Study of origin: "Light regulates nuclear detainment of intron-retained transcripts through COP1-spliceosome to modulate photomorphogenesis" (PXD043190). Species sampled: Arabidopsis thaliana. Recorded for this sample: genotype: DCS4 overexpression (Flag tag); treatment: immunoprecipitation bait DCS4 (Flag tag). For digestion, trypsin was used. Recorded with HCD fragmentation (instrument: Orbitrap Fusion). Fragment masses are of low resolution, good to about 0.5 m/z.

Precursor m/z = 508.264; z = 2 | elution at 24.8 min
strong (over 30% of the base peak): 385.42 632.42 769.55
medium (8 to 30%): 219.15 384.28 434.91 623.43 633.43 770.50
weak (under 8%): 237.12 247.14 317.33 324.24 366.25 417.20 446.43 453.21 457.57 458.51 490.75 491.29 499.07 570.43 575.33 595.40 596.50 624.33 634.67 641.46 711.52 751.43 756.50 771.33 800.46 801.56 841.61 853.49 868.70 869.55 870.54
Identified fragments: 317.33 is y3; 446.43 is y4; 575.33 is y5; 632.42 is y6; 769.55 is y7; 385.42 is y7(2+); 868.70 is y8; 434.91 is y8(2+); 247.14 is b2; 384.28 is b3; 570.43 is b5; 756.50 is b7; 869.55 is b8; 751.43 is y7-H2O; 366.25 is b3-H2O; 219.15 is a2; 633.43 is y6 iso1; 770.50 is y7 iso1
Proposed peptides:
#1 FVHGEEGLK, secure, 99%
Elemental formula: C46H70N12O14; Calculated monoisotopic mass: 1014.5134 Da; Intensity explained: 80%; Bond coverage: 8 of 8; Observed mass: 1014.513 Da